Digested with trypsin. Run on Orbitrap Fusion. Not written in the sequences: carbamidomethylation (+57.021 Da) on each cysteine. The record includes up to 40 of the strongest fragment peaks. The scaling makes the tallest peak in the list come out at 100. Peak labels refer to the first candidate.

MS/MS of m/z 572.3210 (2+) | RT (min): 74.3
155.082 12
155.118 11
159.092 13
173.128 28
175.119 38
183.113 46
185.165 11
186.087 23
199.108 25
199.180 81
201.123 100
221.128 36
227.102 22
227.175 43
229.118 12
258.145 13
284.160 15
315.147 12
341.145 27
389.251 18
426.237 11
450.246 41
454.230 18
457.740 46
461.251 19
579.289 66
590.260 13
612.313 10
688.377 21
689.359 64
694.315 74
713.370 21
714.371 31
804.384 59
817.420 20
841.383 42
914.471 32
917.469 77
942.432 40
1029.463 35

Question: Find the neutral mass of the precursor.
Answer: First m/z − 1.00728, then × 2: 1142.627 Da.

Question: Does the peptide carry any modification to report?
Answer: No.

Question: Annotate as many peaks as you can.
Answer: y1 = 175.119 | y3 = 389.251 | y6 = 689.359 | y7 = 804.384 | y8 = 917.469 | b2 = 227.175 | a2 = 199.180

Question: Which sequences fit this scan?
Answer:
  ILLDGQDITR (99%)
Likely interfering peptide: LSTFDEGFAR/2 at m/z 571.78, with b2 = 201.123 | y4 = 450.246 | y5 = 579.289 | y6 = 694.315 | y7 = 841.383 | y8 = 942.432 | y9 = 1029.463